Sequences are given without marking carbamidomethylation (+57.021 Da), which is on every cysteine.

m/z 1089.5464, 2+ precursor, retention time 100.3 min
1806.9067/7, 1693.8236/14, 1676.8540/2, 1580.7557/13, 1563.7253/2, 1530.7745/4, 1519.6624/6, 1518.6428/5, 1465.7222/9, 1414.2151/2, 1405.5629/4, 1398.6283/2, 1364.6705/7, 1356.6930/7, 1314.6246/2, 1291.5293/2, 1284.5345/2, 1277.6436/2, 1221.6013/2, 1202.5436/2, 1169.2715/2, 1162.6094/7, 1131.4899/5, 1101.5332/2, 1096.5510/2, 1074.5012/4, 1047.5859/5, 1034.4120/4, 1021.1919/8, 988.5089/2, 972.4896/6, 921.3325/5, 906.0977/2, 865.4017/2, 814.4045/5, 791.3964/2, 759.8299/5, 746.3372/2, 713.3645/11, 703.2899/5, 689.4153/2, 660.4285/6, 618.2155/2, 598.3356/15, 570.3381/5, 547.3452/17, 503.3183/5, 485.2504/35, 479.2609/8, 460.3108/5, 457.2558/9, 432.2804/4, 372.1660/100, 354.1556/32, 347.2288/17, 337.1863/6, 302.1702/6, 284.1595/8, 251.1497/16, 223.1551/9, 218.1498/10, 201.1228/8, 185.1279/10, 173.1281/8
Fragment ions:
347.23  y3 +TVK
460.31  y4 +I
547.35  y5 +S
660.43  y6 +L
1047.59  y9 +CNL
1162.61  y10 +D
1277.64  y11 +D
1364.67  y12 +S
1465.72  y13 +T
1580.76  y14 +D
1693.82  y15 +L
1806.91  y16 +L
972.49  y17^2 +H
372.17  b3 +AYH
485.25  b4 +L
598.34  b5 +L
713.36  b6 +D
814.40  b7 +T
1131.49  b10 +SDD
1291.53  b11 +C
1405.56  b12 +N
703.29  b12^2
1518.64  b13 +L
759.83  b13^2
1563.73  y14-NH3
354.16  b3-H2O
457.26  a4
570.34  a5
173.13  int LS-CO
201.12  int LS
223.16  int HL-CO
251.15  int HL
284.16  int SIT-H2O
302.17  int SIT
479.26  int HLLD
First choice: AYHLLDTSDDCNLLSITVK (prob. 99%)
Modified residues: only the fixed ones | Elemental formula: C94H152N24O33S | Theoretical neutral mass: 2177.0674 Da | Mass error: +5.0 ppm | Share of listed intensity explained: 79% | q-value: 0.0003 | Protein match: Complement C4 (LOC106573398, A0ABM3EVL7) | Taxon: Salmo salar | Observed mass: 2177.078 Da | Order taken from the database: A1-Y2, T17-K19

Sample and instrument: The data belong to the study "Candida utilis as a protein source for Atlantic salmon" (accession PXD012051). Material from Salmo salar was analysed. Experimental condition: material: blood plasma. Protein cleavage by trypsin. MS/MS acquired on Q Exactive.